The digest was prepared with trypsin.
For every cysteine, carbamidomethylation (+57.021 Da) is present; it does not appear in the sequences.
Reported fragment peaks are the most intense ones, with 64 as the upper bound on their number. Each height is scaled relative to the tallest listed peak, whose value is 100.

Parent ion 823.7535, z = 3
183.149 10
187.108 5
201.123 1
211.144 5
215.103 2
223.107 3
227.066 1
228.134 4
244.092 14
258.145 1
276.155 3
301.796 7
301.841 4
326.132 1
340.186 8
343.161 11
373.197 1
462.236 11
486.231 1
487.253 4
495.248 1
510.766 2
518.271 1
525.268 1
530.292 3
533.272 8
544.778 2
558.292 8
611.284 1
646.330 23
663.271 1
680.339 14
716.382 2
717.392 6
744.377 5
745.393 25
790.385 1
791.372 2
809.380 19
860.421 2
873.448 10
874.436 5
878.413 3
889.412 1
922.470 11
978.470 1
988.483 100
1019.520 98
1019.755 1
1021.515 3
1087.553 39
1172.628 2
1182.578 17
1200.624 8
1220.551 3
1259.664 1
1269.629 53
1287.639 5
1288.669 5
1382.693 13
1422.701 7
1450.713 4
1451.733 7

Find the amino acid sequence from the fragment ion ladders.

The precursor, m/z 823.7535 with charge state 3+, has neutral mass 2468.239 Da.

Reading from the C-terminal end, the y series starts at water plus a proton (19.018):
y2 276.155: +257.137 = a gap that may be E + K, or R + T (this step gives no order)
y3 462.236: +186.081 = W
y4 533.272: +71.036 = A
y5 680.339: +147.067 = F
y6 809.380: +129.041 = E
y7 922.470: +113.090 = L/I
y8 1019.520: +97.050 = P
y9 1182.578: +163.058 = Y
y10 1269.629: +87.051 = S
y11 1382.693: +113.064 = L/I
The gap from the last y ion to the whole peptide (MH+) is 1086.55, which corresponds to a stretch that the mass alone does not identify

b series, reading in from the N-terminus, initial value a proton (1.007):
b ion 518.271: +517.264 = a stretch that the mass alone does not identify
b ion 646.330: +128.059 = Q
b ion 745.393: +99.063 = V
b ion 873.448: +128.055 = Q
b ion 988.483: +115.035 = D
b ion 1087.553: +99.070 = V
b ion 1200.624: +113.071 = L/I
b ion 1450.713: +250.089 = a gap that may be S + Y (this step gives no order)

That gives {517.264}QVQDVLSYPLEFAW{257.137}; these steps do not settle the rest. I and L are not distinguished.

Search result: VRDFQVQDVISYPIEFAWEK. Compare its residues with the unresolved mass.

517.264 Da is VRDF, whose residues add up to 517.265.
257.137 Da is EK, whose residues add up to 257.138.
Whole peptide: calculated 2468.238 Da, measured 2468.239.

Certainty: 0.99
Annotation:
ion	m/z
b(8)	988.483
y(8)	1019.520
y(10)	1269.629
b(9)	1087.553
b(6)	745.393
b(5)	646.330
y(6)	809.380
y(9)	1182.578
y(5)	680.339
internal-QD	244.092
y(11)	1382.693
internal-VQD	343.161
y(3)	462.236
y(7)	922.470
internal-PI-28	183.149
b(7)	873.448
internal-PIEFA	558.292
internal-PIE	340.186
b(10)	1200.624
y(4)	533.272
internal-PI	211.144
internal-DV-28	187.108
b(12)	1450.713
internal-QV	228.134
internal-PIEF	487.253
y(3)-17^2	223.107
y(2)	276.155
y(6)-18	791.372
internal-DV	215.103
b(4)	518.271
y(2)-18	258.145
b(8)-17^2	486.231
internal-IS	201.123
y(13)-17^2	790.385
b(6)^2	373.197